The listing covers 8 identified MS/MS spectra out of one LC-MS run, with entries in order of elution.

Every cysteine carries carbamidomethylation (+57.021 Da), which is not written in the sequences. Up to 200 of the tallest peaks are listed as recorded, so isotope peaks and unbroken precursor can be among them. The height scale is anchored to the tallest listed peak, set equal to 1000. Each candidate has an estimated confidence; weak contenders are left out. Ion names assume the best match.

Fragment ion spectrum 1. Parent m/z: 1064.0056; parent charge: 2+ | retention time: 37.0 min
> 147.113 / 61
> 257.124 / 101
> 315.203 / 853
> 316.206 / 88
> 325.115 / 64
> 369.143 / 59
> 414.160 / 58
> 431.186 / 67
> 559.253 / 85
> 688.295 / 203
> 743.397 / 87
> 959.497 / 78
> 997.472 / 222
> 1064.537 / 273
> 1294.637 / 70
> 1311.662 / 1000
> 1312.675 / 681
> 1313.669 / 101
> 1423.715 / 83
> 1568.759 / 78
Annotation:
mz,ion
147.113,y1
315.203,y3
743.397,y7
1311.662,y12
1568.759,y14
431.186,b4
559.253,b5
688.295,b6
1294.637,y12-NH3
414.160,b4-NH3
257.124,int(QQ)
316.206,y3 13C
1312.675,y12 13C
1313.669,y12 13C2
Ranked matches:
1. SSQQQEQPQQSQSQNVPAK - probable, 90%
Mass error: -1.0 ppm | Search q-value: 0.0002 | Species: Drosophila melanogaster

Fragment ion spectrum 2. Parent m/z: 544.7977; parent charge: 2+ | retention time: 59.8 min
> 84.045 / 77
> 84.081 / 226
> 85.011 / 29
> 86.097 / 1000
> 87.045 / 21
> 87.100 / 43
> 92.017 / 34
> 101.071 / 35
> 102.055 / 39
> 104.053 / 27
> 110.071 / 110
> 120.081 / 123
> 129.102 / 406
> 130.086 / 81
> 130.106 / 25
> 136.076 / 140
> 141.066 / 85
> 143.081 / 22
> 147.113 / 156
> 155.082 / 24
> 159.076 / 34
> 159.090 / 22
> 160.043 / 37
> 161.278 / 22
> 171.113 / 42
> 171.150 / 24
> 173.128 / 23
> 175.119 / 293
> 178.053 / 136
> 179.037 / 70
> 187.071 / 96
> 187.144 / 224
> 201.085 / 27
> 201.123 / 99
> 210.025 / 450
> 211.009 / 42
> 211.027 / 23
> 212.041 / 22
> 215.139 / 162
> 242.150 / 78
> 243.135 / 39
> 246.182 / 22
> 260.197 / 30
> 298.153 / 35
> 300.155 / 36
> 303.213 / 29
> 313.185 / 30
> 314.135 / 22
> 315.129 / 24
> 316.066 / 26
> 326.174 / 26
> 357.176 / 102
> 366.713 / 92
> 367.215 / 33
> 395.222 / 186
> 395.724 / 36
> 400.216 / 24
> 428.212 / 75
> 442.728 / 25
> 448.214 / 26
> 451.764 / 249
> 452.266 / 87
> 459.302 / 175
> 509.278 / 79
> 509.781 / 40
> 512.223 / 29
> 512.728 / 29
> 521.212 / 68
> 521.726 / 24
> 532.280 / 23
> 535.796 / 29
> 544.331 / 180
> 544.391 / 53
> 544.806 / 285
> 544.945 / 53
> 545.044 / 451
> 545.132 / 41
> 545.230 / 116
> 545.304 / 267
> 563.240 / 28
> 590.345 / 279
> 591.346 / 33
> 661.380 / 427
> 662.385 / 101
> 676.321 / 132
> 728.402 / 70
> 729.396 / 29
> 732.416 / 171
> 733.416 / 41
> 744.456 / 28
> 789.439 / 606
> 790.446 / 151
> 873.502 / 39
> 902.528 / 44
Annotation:
mz,ion
175.119,y1
303.213,y2
459.302,y4
590.345,y5
661.380,y6
732.416,y7
366.713,y7²⁺
789.439,y8
395.222,y8²⁺
902.528,y9
451.764,y9²⁺
509.278,y10²⁺
187.071,b2
300.155,b3
357.176,b4
428.212,b5
159.076,a2
400.216,a5
535.796,p-H2O²⁺
143.081,int(AA)
171.113,int(LG)
242.150,int(LGA)
313.185,int(LGAA)
84.081,imm. K-NH3
86.097,imm. L/I
104.053,imm. M
87.100,imm. L/I 13C
367.215,y7²⁺ 13C
395.724,y8²⁺ 13C
452.266,y9²⁺ 13C
509.781,y10²⁺ 13C
591.346,y5 13C
662.385,y6 13C
733.416,y7 13C
790.446,y8 13C
Ranked matches:
1. ADLGAAMGVKR - confident, 99%
Mass error: +0.0 ppm | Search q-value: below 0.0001 | Species: Drosophila melanogaster

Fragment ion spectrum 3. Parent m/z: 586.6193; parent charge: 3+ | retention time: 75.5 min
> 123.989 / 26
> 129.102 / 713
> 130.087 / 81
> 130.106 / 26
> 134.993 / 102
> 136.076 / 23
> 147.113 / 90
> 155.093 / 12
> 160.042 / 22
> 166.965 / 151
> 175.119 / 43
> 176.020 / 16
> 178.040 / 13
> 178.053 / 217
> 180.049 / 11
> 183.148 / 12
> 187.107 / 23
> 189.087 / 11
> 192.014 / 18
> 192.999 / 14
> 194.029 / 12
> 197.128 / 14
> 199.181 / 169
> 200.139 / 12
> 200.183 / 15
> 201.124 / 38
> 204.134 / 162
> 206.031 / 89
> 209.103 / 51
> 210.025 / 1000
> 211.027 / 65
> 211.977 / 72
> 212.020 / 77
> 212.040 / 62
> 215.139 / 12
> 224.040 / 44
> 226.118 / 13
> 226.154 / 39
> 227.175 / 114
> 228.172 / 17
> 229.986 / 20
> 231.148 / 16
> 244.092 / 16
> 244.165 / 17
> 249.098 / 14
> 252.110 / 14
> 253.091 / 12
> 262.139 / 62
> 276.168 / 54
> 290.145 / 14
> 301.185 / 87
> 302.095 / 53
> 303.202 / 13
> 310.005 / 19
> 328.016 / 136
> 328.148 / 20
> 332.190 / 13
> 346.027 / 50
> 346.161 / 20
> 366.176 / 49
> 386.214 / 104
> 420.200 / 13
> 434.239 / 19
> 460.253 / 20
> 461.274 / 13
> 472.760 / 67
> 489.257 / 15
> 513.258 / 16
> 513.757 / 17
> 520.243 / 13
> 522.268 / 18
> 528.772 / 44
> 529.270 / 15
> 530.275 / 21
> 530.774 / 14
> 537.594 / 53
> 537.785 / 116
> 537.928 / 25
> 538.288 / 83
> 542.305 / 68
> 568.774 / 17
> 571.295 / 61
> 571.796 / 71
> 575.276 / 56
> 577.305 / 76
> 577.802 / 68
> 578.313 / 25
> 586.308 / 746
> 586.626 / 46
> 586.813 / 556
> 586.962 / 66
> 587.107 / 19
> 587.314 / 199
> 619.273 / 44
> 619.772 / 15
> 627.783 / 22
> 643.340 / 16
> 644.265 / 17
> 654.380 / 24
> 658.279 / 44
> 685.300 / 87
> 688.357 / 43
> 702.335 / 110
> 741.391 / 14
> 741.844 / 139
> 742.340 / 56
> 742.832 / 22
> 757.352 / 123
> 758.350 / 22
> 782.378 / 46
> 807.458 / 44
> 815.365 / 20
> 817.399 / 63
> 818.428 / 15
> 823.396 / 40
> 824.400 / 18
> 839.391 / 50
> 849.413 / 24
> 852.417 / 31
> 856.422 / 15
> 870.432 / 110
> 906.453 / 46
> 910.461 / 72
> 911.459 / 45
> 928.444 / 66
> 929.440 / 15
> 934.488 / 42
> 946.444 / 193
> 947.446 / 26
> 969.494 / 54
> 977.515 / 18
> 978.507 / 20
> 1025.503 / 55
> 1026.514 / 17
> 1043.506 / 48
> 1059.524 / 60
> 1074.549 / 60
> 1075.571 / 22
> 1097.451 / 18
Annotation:
mz,ion
175.119,y1
386.214,y3
542.305,y5
702.335,y6
839.391,y7
420.200,y7²⁺
520.243,y9²⁺
627.783,y11²⁺
685.300,y12²⁺
741.844,y13²⁺
537.594,y14³⁺
276.168,b2
619.273,y11-NH3²⁺
537.928,y14³⁺ 13C
619.772,y11-NH3²⁺ 13C
742.340,y13²⁺ 13C
Ranked matches:
1. FKLDQSEAHCGVPNR - probable, 90%
Mass error: +2.6 ppm | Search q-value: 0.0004 | Species: Drosophila melanogaster

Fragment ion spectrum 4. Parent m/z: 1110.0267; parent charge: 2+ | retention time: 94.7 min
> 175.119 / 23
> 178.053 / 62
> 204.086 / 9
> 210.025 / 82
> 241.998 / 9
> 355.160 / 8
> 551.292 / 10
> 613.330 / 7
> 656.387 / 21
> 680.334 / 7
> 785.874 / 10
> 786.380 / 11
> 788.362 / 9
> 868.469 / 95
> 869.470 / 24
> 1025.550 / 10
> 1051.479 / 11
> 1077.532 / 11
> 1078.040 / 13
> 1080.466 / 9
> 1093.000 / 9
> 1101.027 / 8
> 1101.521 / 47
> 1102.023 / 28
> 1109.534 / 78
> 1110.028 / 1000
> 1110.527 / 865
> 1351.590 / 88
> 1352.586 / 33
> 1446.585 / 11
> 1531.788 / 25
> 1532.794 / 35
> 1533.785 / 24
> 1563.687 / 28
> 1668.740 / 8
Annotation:
mz,ion
175.119,y1
551.292,y4
680.334,y5
1051.479,y8
1351.590,y11
656.387,b5
868.469,b7
1101.027,p-H2O²⁺
1101.521,p-NH3²⁺
1110.028,p²⁺
869.470,b7 13C
1102.023,p-NH3²⁺ 13C
1110.527,p²⁺ 13C
1352.586,y11 13C
Ranked matches:
1. LIWSRPDGNENQEEYNVR - probable, 90%
Mass error: -0.7 ppm | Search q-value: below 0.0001 | Species: Drosophila melanogaster

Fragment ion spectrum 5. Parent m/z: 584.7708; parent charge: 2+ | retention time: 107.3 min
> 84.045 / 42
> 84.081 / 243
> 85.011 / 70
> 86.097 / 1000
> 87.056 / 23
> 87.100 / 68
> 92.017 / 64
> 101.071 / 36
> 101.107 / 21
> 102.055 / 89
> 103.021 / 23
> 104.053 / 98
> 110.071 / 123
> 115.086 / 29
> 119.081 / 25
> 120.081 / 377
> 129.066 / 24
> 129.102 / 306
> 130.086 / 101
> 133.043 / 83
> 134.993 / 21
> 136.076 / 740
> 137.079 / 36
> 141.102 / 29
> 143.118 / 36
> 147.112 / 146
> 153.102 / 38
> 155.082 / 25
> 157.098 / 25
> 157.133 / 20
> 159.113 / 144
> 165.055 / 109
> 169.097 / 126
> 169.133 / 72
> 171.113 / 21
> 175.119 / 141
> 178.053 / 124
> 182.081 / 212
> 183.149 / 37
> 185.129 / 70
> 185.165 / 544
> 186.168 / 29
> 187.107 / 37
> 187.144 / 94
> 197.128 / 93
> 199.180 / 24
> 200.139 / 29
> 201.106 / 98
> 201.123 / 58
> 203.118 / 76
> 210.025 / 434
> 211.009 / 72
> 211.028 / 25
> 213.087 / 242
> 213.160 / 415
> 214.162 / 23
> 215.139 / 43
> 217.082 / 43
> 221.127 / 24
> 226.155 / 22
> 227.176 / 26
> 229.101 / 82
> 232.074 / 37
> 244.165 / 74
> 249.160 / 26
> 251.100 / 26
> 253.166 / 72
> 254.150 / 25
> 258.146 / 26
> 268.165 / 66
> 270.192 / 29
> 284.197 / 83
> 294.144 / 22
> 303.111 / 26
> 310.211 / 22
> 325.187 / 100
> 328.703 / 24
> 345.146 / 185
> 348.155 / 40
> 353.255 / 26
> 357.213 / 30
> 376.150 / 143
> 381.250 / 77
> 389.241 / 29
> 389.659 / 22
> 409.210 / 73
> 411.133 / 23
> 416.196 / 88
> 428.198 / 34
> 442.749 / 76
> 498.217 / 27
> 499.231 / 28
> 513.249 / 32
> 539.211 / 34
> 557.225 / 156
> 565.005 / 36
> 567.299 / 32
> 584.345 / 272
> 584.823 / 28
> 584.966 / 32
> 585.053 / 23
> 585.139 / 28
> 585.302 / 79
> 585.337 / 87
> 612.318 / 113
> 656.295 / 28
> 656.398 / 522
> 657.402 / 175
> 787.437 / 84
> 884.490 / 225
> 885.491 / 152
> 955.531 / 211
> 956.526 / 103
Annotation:
mz,ion
182.081,y1
345.146,y2
557.225,y4
656.295,y5
185.129,b2
416.196,b4
513.249,b5
612.318,b6
539.211,y4-H2O
157.133,a2
268.165,int(APV)
303.111,int(ACA)
376.150,int(PDY)
409.210,int(PVPD)
428.198,int(CAPV)
86.097,imm. L/I
133.043,imm. C(cam)
136.076,imm. Y
87.100,imm. L/I 13C
137.079,imm. Y 13C
Ranked matches:
1. IACAPVPDYY - confident, 99%
Mass error: +0.0 ppm | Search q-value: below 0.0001 | Species: Drosophila melanogaster
Likely also present: IVAPMPGILEK (2+), giving y1 147.112, b2 213.160, b3 284.197, b4 381.250, y3 389.241, y6 656.398, y7 787.437, y8 884.490, y9 955.531

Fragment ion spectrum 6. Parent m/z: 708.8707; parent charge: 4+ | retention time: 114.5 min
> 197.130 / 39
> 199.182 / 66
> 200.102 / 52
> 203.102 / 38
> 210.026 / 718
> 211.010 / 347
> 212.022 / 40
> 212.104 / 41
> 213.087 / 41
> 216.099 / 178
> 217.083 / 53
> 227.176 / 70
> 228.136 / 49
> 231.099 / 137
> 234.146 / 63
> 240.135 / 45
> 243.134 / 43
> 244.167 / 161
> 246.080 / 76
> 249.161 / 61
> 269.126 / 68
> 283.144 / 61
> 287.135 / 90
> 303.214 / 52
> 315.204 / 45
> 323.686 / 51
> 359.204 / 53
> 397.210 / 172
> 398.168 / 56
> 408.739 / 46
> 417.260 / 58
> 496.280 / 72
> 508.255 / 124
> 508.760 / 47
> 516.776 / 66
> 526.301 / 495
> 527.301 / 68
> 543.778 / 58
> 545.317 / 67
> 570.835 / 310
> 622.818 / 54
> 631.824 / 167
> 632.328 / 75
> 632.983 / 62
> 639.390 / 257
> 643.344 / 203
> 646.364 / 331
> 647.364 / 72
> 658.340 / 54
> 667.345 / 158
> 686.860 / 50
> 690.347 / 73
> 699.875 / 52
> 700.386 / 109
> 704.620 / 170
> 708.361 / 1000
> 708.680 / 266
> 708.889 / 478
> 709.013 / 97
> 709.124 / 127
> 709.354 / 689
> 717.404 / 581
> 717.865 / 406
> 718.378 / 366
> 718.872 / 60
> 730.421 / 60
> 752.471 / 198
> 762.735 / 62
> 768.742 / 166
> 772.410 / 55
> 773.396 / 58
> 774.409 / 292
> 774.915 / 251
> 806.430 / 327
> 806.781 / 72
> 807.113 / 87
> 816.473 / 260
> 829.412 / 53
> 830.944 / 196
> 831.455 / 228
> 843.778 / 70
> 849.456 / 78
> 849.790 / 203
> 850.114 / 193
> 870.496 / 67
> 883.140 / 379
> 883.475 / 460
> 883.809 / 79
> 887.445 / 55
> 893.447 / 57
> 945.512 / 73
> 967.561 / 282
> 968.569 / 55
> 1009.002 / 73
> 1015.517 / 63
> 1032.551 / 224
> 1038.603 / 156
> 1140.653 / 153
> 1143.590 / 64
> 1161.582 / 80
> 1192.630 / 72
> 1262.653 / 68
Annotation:
mz,ion
303.214,y2
417.260,y3
545.317,y4
646.364,y5
323.686,y5²⁺
717.404,y6
359.204,y6²⁺
816.473,y7
408.739,y7²⁺
945.512,y8
1032.551,y9
516.776,y9²⁺
1161.582,y10
1262.653,y11
631.824,y11²⁺
667.345,y12²⁺
717.865,y13²⁺
774.409,y14²⁺
830.944,y15²⁺
768.742,y20³⁺
806.430,y21³⁺
849.456,y22³⁺
883.140,y23³⁺
287.135,b3
643.344,b11²⁺
699.875,b12²⁺
1009.002,b18²⁺
700.386,y6-NH3
1015.517,y9-NH3
508.255,y9-NH3²⁺
1143.590,y10-H2O
622.818,y11-H2O²⁺
658.340,y12-H2O²⁺
269.126,b3-H2O
398.168,b4-H2O
704.620,p-NH3⁴⁺
199.182,int(LL-CO)
203.102,int(TE-CO)
213.087,int(TE-H2O)
216.099,int(NT)
217.083,int(ES)
227.176,int(LL)
231.099,int(TE)
243.134,int(EL)
508.760,y9-NH3²⁺ 13C
632.328,y11²⁺ 13C
647.364,y5 13C
774.915,y14²⁺ 13C
849.790,y22³⁺ 13C
883.475,y23³⁺ 13C
883.809,y23³⁺ 13C2
Ranked matches:
1. ANTELEEKEKLLTATESEVATQNRK - confident, 99%
Mass error: +0.9 ppm | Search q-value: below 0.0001 | Species: Drosophila melanogaster

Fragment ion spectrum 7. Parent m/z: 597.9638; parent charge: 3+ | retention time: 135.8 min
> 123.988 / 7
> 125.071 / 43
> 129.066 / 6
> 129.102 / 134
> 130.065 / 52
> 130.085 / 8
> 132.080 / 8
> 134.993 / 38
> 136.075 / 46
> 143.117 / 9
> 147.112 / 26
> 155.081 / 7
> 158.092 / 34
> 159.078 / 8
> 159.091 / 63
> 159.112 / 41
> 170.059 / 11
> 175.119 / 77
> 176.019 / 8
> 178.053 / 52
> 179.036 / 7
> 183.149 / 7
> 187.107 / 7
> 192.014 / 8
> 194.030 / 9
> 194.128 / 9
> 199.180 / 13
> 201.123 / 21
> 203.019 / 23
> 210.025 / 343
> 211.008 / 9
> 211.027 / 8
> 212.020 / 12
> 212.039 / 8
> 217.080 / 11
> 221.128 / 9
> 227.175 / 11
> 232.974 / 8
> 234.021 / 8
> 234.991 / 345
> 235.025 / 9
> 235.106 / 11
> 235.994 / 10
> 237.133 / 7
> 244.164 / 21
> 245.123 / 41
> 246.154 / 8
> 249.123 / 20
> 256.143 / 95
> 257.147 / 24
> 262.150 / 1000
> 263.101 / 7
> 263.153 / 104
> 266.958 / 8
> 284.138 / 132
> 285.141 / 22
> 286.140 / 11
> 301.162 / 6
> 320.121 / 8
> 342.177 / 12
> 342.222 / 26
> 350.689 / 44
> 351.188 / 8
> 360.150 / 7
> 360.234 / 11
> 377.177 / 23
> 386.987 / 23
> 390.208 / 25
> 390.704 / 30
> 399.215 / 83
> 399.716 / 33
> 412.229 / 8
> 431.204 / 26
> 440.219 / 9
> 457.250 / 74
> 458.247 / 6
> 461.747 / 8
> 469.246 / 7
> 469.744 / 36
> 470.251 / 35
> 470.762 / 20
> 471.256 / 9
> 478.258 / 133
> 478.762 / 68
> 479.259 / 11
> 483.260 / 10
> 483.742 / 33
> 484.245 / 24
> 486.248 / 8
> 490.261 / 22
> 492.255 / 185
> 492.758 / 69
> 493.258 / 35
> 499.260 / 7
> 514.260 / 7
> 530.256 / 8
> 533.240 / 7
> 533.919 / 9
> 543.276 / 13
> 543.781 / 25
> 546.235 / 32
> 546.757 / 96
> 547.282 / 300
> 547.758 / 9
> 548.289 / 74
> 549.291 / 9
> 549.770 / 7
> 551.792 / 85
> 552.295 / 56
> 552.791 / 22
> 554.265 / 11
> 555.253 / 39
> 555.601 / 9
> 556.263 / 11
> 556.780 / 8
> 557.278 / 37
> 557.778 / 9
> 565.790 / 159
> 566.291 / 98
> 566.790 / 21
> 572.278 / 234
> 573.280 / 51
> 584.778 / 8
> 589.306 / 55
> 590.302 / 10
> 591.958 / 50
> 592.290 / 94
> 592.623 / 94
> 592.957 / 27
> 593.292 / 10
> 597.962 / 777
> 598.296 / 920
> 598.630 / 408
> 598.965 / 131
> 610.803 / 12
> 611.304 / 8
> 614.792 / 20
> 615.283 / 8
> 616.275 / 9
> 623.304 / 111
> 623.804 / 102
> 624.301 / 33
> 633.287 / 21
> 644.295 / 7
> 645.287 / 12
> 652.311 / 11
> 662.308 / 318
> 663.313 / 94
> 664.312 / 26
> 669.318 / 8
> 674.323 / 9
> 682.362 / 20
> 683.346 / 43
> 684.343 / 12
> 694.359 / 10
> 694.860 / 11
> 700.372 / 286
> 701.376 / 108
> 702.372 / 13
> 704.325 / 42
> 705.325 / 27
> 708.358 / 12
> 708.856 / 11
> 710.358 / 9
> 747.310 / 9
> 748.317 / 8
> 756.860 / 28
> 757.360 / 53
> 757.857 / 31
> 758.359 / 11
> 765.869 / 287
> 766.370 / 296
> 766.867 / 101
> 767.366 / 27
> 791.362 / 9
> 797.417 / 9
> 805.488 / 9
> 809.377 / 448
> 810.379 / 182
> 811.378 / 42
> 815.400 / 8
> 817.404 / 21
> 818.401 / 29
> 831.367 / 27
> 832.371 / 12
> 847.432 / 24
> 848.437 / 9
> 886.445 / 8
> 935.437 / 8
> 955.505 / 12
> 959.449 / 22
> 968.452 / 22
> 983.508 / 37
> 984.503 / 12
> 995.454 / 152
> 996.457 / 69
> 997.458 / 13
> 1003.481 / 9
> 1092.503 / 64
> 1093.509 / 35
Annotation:
mz,ion
175.119,y1
262.150,y2
377.177,y3
490.261,y4
547.282,y5
662.308,y6
809.377,y7
995.454,y8
1092.503,y9
546.757,y9²⁺
610.803,y10²⁺
342.222,b3
457.250,b4
572.278,b5
700.372,b6
350.689,b6²⁺
797.417,b7
399.215,b7²⁺
983.508,b8
492.255,b8²⁺
565.790,b9²⁺
623.304,b10²⁺
708.358,b12²⁺
765.869,b13²⁺
158.092,y1-NH3
245.123,y2-NH3
360.150,y3-NH3
530.256,y5-NH3
644.295,y6-H2O
645.287,y6-NH3
791.362,y7-H2O
554.265,b5-H2O
555.253,b5-NH3
682.362,b6-H2O
683.346,b6-NH3
342.177,b6-NH3²⁺
390.208,b7-H2O²⁺
390.704,b7-NH3²⁺
483.742,b8-NH3²⁺
556.780,b9-H2O²⁺
557.278,b9-NH3²⁺
614.792,b10-NH3²⁺
756.860,b13-H2O²⁺
757.360,b13-NH3²⁺
955.505,a8
591.958,p-H2O³⁺
592.290,p-NH3³⁺
597.962,p³⁺
235.106,int(FD-CO)
256.143,int(PW-CO)
263.101,int(FD)
284.138,int(PW)
286.140,int(DGL)
320.121,int(FDG)
431.204,int(PWF)
546.235,int(PWFD)
159.091,imm. W
257.147,int(PW-CO) 13C
263.153,y2 13C
285.141,int(PW) 13C
351.188,b6²⁺ 13C
399.716,b7²⁺ 13C
484.245,b8-NH3²⁺ 13C
492.758,b8²⁺ 13C
493.258,b8²⁺ 13C2
548.289,y5 13C
549.291,y5 13C2
557.778,b9-NH3²⁺ 13C
566.291,b9²⁺ 13C
566.790,b9²⁺ 13C2
573.280,b5 13C
592.623,p-NH3³⁺ 13C
592.957,p-NH3³⁺ 13C2
593.292,p-NH3³⁺ 13C3
598.296,p³⁺ 13C
598.630,p³⁺ 13C2
598.965,p³⁺ 13C3
611.304,y10²⁺ 13C
623.804,b10²⁺ 13C
624.301,b10²⁺ 13C2
663.313,y6 13C
664.312,y6 13C2
701.376,b6 13C
708.856,b12²⁺ 13C
757.857,b13-NH3²⁺ 13C
758.359,b13-NH3²⁺ 13C2
766.370,b13²⁺ 13C
766.867,b13²⁺ 13C2
767.366,b13²⁺ 13C3
810.379,y7 13C
811.378,y7 13C2
984.503,b8 13C
996.457,y8 13C
997.458,y8 13C2
1093.509,y9 13C
Ranked matches:
1. KGRDDKPWFDGLDSR - confident, 99%
Mass error: -0.2 ppm | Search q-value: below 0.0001 | Species: Drosophila melanogaster

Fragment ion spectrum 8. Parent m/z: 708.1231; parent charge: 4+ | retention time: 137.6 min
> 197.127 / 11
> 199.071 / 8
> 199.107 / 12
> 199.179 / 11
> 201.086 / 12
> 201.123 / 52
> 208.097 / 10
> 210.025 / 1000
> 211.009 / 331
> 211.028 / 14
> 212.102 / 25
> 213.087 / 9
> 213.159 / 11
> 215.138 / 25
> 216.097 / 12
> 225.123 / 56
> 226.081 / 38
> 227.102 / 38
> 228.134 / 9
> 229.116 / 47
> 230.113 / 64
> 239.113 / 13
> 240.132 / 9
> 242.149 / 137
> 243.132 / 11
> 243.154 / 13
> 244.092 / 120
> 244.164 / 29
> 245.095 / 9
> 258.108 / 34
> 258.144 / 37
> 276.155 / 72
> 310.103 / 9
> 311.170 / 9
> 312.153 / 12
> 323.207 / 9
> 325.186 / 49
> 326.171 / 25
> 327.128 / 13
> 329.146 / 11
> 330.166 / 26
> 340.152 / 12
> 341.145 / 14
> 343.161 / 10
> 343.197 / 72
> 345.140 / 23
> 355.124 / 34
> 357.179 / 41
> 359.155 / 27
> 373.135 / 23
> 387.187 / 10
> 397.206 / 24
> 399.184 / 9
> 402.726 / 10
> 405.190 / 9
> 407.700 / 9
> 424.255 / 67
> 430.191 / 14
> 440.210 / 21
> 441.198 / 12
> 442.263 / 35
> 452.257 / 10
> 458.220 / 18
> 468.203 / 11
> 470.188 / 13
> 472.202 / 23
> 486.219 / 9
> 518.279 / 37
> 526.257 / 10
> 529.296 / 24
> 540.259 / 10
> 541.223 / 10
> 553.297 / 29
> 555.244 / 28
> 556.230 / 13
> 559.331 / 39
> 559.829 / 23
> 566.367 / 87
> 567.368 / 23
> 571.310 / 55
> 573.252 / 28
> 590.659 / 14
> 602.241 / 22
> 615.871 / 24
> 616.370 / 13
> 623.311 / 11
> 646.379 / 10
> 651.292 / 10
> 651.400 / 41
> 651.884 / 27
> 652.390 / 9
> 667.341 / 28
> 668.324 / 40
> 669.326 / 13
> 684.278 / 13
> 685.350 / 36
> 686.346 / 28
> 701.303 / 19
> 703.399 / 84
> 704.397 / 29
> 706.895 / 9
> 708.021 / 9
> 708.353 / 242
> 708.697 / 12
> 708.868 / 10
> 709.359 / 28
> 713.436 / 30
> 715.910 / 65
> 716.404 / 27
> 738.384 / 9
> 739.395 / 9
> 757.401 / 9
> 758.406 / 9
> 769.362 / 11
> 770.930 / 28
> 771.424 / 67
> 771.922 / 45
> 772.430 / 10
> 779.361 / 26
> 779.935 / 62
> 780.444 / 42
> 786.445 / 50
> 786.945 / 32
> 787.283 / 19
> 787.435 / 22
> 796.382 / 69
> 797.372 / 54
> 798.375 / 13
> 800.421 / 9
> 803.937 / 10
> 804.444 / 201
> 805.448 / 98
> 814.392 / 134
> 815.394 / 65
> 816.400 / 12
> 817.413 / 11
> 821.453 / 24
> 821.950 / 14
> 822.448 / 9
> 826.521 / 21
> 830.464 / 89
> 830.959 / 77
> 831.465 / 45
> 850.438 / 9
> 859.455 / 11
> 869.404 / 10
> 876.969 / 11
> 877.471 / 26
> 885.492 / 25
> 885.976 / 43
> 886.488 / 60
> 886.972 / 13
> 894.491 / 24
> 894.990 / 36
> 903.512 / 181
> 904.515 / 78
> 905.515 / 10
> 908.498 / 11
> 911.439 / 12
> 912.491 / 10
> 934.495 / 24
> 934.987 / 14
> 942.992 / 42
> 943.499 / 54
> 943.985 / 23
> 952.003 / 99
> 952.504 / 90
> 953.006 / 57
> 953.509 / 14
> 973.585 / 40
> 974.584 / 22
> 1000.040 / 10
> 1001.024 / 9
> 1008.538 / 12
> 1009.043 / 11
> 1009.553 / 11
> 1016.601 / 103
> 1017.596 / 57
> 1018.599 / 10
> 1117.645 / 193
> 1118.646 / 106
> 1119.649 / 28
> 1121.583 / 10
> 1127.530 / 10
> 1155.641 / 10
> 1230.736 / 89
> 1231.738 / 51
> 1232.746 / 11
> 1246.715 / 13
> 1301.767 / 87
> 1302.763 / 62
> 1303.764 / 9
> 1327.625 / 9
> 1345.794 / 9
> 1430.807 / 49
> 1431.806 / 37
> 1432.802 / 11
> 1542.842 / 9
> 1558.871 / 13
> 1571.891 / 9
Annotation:
mz,ion
276.155,y2
405.190,y3
518.279,y4
646.379,y5
703.399,y6
804.444,y7
402.726,y7²⁺
903.512,y8
452.257,y8²⁺
1016.601,y9
1117.645,y10
559.331,y10²⁺
1230.736,y11
615.871,y11²⁺
1301.767,y12
1430.807,y13
715.910,y13²⁺
1558.871,y14
779.935,y14²⁺
830.464,y15²⁺
894.491,y16²⁺
952.003,y17²⁺
1008.538,y18²⁺
242.149,b2
343.197,b3
442.263,b4
571.310,b5
685.350,b6
814.392,b7
258.144,y2-H2O
387.187,y3-H2O
786.445,y7-H2O
885.492,y8-H2O
886.488,y8-NH3
770.930,y14-H2O²⁺
771.424,y14-NH3²⁺
821.453,y15-H2O²⁺
885.976,y16-NH3²⁺
942.992,y17-H2O²⁺
943.499,y17-NH3²⁺
1000.040,y18-NH3²⁺
1121.583,y20-NH3²⁺
225.123,b2-NH3
325.186,b3-H2O
326.171,b3-NH3
424.255,b4-H2O
553.297,b5-H2O
667.341,b6-H2O
668.324,b6-NH3
796.382,b7-H2O
797.372,b7-NH3
197.127,int(LT-H2O)
201.086,int(EA)
201.123,int(TV)
212.102,int(QT-H2O)
213.159,int(LV)
215.138,int(LT)
216.097,int(EN-CO)
226.081,int(EN-H2O)
229.116,int(VE)
230.113,int(QT)
243.132,int(EL)
244.092,int(EN)
258.108,int(QE)
312.153,int(TVE-H2O)
327.128,int(DQT-H2O)
329.146,int(QEA)
330.166,int(TVE)
341.145,int(TQE-H2O)
343.161,int(VEN)
345.140,int(DQT)
355.124,int(ENE-H2O)
357.179,int(NEL)
359.155,int(TQE)
373.135,int(ENE)
430.191,int(TQEA)
472.202,int(VENE)
486.219,int(ENEL)
243.154,b2 13C
245.095,int(EN) 13C
559.829,y10²⁺ 13C
616.370,y11²⁺ 13C
669.326,b6-NH3 13C
704.397,y6 13C
771.922,y14-NH3²⁺ 13C
772.430,y14-NH3²⁺ 13C2
798.375,b7-NH3 13C
805.448,y7 13C
815.394,b7 13C
816.400,b7 13C2
821.950,y15-H2O²⁺ 13C
822.448,y15-H2O²⁺ 13C2
830.959,y15²⁺ 13C
831.465,y15²⁺ 13C2
894.990,y16²⁺ 13C
904.515,y8 13C
905.515,y8 13C2
952.504,y17²⁺ 13C
953.006,y17²⁺ 13C2
953.509,y17²⁺ 13C3
1009.043,y18²⁺ 13C
1009.553,y18²⁺ 13C2
1017.596,y9 13C
1018.599,y9 13C2
1118.646,y10 13C
1119.649,y10 13C2
1231.738,y11 13C
1232.746,y11 13C2
1302.763,y12 13C
1303.764,y12 13C2
1431.806,y13 13C
1432.802,y13 13C2
Ranked matches:
1. IQTVENELDQTQEALTLVTGKLEEK - confident, 99%
Mass error: -0.8 ppm | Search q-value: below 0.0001

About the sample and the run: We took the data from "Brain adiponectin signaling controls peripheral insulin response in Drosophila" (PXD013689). Biological source: Drosophila melanogaster. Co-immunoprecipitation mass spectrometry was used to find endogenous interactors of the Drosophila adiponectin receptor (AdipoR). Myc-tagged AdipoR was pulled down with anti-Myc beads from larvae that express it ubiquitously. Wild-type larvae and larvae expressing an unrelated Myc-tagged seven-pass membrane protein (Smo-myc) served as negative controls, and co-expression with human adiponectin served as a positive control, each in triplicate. Experimental condition: material: whole larvae lysate; extract: anti-Myc immunoprecipitation. The protease here was trypsin. Source instrument: Q Exactive.